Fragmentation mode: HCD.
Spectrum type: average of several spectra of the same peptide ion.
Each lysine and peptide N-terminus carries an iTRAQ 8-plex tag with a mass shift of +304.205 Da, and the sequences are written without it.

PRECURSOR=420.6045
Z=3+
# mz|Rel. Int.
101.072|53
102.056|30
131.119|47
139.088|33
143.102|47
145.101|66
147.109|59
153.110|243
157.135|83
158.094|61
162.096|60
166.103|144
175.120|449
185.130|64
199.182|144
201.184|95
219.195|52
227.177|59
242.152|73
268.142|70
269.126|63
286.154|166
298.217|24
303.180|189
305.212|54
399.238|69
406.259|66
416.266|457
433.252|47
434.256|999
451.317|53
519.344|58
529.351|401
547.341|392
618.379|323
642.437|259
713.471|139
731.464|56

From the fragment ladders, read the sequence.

Precursor record: m/z 420.6045 | charge 3+ | neutral mass 1258.792 Da.

y series | from C-terminus | start H2O + H+ (19.018):
y1 175.120: +156.102 = R
y2 303.180: +128.060 = Q
y3 416.266: +113.086 = L/I
y4 529.351: +113.085 = L/I
y5 642.437: +113.086 = L/I
y6 713.471: +71.034 = A
The whole peptide (MH+) lies 546.33 above the last y ion, matching maybe E + L/I, after taking off the terminal +304.21; order not shown

Start at 1.007 (a proton) and follow the b series from the N-terminus:
b1 434.256: +433.249 = E with the terminal +304.21
b2 547.341: +113.085 = L/I
b3 618.379: +71.038 = A
b4 731.464: +113.085 = L/I

The peptide matched here is EIALILQR; its mass is calculated as 1258.792 Da. The steps do not tell L from I, so the letters chosen there are not shown by the ladders.

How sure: 99%
Explained peaks: {"b1+": 434.256, "y3+": 416.266, "y1+": 175.120, "y4+": 529.351, "b2+": 547.341, "b3+": 618.379, "y5+": 642.437, "y2+": 303.180, "y2-NH3+": 286.154, "internal-LI-CO": 199.182, "y6+": 713.471, "internal-IA-CO": 157.135, "internal-LQ": 242.152, "y3-NH3+": 399.238, "a1+": 406.259, "internal-IA": 185.130, "y1-NH3+": 158.094, "internal-LI": 227.177, "a2+": 519.344, "b4+": 731.464, "cleaved tag": 305.212, "immonium Q": 101.072, "immonium E": 102.056, "internal-IAL": 298.217}